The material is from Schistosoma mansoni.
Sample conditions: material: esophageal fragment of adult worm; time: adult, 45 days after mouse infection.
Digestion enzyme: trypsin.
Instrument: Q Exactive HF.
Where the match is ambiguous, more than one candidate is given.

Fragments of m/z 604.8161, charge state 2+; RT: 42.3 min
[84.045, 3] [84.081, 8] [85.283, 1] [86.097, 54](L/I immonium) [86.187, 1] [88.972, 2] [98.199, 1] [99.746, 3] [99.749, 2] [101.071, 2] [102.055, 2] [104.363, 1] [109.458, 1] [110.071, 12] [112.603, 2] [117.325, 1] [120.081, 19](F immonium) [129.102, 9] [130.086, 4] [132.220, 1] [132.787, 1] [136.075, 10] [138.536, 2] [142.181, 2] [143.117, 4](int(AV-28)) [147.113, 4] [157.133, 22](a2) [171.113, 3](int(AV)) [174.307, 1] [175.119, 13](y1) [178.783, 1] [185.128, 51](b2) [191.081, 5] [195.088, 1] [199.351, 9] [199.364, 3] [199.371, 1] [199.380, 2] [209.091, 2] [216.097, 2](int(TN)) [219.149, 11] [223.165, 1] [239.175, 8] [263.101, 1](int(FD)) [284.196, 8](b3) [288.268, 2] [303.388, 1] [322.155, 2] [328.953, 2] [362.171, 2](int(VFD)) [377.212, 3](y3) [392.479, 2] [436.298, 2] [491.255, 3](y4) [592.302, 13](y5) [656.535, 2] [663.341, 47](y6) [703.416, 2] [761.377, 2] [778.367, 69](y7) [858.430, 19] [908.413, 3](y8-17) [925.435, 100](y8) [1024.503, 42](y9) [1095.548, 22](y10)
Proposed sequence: IAVFDATNTTR
Estimated probability: 99%
Other possibilities: -
Modifications: none
Formula: C52H85N15O18
Calculated mass: 1207.6197 Da
Error: -1.7 ppm
Bonds covered: 9 of 10
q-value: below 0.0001
Source protein: Putative 6-phosphofructo-2-kinase/fructose-2,6-bisphosph at ase (G4VSL5)
Protein positions: 111-121
Species: Schistosoma mansoni
Order not shown by the fragments: none